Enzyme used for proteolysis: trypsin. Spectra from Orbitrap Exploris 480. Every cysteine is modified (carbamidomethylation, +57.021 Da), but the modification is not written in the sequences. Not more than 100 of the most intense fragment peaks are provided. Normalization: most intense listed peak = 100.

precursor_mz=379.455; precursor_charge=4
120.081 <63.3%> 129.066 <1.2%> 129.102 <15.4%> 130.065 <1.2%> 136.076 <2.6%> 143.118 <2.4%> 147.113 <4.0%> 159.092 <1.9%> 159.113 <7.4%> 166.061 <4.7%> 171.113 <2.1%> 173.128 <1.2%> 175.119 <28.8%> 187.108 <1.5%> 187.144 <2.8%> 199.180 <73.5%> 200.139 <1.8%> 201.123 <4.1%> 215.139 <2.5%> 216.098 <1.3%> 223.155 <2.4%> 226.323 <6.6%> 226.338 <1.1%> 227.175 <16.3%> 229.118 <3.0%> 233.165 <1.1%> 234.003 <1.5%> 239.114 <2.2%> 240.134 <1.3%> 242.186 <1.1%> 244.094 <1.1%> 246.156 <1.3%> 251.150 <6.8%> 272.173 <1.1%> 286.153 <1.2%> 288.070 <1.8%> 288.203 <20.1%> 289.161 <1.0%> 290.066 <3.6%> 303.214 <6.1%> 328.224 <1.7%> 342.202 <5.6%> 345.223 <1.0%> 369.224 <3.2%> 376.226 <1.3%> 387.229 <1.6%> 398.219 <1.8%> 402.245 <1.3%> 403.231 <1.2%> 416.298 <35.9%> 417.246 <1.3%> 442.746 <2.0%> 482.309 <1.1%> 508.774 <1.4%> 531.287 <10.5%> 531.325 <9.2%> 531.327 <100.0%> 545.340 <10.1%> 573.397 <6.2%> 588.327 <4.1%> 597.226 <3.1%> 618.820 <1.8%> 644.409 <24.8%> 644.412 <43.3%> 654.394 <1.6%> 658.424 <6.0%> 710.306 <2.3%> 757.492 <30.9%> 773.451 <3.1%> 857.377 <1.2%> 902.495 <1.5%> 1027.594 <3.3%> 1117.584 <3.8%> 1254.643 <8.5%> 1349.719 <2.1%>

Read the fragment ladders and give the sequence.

The precursor at m/z 379.455 with charge 4+ has a neutral mass of 1513.791 Da.

The y ions, taken from the C-terminus, build up from water plus a proton (19.018):
y1 175.119: +156.101 = R
y2 288.203: +113.084 = L/I
y3 416.298: +128.095 = K
y4 545.340: +129.042 = E
y5 658.424: +113.084 = L/I
y6 773.451: +115.027 = D
y7 902.495: +129.044 = E
y9 1117.584: +215.089 = a mass that would fit N + T, or Q + S
y10 1254.643: +137.059 = H
End of the y ladder to MH+: 260.16 = a mass that would fit F + L/I

The b ladder begins at 1.007 (a proton) and is read from the N-terminus:
b 398.219: +397.212 = an open gap
b 857.377: +459.158 = an open gap

Reading, N- to C-terminus: [260.16]H[215.089]EDLEKLR (unresolved stretches are given as masses). Read L as L or I.

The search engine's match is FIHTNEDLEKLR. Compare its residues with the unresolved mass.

Gap 260.16 -> FI (260.152)
Gap 215.089 -> TN (215.091)
Whole peptide: calculated 1513.789 Da, measured 1513.791.

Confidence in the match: firm
Marked peaks:
120.08  Imm-F
416.30  y3+
175.12  y1+
288.20  y2+
545.34  y4+
1254.64  y10+
658.42  y5+
1117.58  y9+
773.45  y6+
1349.72  y11-H2O+
442.75  y7-H2O++
200.14  y3-NH3++
398.22  b3+
618.82  y10-H2O++
387.23  y6++
902.50  y7+
508.77  y8++
857.38  b7+
233.17  a2+